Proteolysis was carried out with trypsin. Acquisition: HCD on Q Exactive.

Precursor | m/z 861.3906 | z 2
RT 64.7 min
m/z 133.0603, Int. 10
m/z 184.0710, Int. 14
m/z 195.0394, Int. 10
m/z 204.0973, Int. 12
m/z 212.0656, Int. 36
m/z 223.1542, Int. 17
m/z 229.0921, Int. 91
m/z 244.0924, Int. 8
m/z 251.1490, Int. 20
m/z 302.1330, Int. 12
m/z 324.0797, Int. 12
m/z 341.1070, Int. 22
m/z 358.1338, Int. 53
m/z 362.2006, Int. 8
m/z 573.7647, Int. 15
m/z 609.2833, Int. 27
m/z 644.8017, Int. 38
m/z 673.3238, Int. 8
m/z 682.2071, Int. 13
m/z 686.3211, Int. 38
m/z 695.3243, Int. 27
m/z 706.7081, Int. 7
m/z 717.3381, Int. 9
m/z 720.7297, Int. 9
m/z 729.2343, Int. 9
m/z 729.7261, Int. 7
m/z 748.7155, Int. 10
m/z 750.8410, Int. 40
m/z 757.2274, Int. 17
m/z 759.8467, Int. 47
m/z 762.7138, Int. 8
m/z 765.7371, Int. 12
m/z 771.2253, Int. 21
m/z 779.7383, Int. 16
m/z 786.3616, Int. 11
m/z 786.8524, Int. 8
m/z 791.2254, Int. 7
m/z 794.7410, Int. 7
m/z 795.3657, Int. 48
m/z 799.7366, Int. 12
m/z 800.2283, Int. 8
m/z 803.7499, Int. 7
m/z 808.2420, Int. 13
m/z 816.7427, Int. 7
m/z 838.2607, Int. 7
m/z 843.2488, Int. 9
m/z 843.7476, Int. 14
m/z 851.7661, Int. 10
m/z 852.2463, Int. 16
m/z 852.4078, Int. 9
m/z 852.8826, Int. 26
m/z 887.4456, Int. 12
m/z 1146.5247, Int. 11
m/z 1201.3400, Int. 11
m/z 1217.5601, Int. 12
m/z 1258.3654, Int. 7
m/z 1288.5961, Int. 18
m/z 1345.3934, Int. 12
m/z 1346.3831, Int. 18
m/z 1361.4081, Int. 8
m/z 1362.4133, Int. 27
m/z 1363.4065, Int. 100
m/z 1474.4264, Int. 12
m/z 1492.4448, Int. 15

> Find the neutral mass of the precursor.
First m/z − 1.00728, then × 2: 1720.767 Da.

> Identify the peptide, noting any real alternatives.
{"HIQSNHGLSGDAATEAN": 0.99}

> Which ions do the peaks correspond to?
y1	133.06
y2	204.10
a2	223.15
internal-GDA	244.09
b2	251.15
internal-ATE	302.13
b11 2+	573.76
b12 2+	609.28
b13 2+	644.80
b14-H2O 2+	686.32
b14 2+	695.32
b6	717.34
b15-H2O 2+	750.84
b15 2+	759.85
b16-H2O 2+	786.36
b16-NH3 2+	786.85
b16 2+	795.37
p-NH3 2+	852.88
b8	887.45
b11	1146.52
b12	1217.56
b13	1288.60

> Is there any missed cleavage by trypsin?
None were missed.